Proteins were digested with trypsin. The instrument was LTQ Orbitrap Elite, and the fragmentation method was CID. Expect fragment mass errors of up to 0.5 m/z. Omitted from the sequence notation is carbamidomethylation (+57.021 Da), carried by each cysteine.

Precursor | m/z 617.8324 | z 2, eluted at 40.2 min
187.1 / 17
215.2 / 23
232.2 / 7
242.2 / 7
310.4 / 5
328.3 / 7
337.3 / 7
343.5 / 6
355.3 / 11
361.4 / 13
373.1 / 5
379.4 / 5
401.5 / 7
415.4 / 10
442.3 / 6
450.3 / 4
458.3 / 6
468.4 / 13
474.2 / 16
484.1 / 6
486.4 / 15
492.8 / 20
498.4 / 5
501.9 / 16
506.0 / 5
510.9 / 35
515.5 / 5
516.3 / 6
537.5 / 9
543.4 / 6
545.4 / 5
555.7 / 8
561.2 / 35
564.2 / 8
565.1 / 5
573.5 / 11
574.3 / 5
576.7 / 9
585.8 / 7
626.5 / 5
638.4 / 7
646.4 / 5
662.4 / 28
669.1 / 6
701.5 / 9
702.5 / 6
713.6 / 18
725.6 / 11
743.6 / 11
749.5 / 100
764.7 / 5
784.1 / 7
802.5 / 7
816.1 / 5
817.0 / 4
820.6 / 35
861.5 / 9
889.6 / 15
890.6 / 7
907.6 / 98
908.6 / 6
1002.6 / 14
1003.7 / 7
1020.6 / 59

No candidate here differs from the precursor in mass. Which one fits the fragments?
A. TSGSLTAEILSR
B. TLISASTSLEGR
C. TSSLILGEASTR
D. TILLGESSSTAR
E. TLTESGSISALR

Choose B, TLISASTSLEGR. Matches (b and y ions) = 0 for A, 16 for B, 2 for C, 6 for D and 4 for E.

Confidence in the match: 99%
Peak assignments:
| m/z | ion |
|---|---|
| 232.2 | y2 |
| 361.4 | y3 |
| 474.2 | y4 |
| 561.2 | y5 |
| 662.4 | y6 |
| 749.5 | y7 |
| 820.6 | y8 |
| 907.6 | y9 |
| 1020.6 | y10 |
| 510.9 | y10++ |
| 215.2 | b2 |
| 328.3 | b3 |
| 415.4 | b4 |
| 486.4 | b5 |
| 573.5 | b6 |
| 543.4 | y5-H2O |
| 802.5 | y8-H2O |
| 889.6 | y9-H2O |
| 1002.6 | y10-H2O |
| 501.9 | y10-H2O++ |
| 310.4 | b3-H2O |
| 468.4 | b5-H2O |
| 743.6 | b8-H2O |
| 187.1 | a2 |
| 458.3 | a5 |
| 545.4 | a6 |
| 646.4 | a7 |
| 890.6 | y9-H2O isotope |
| 908.6 | y9 isotope |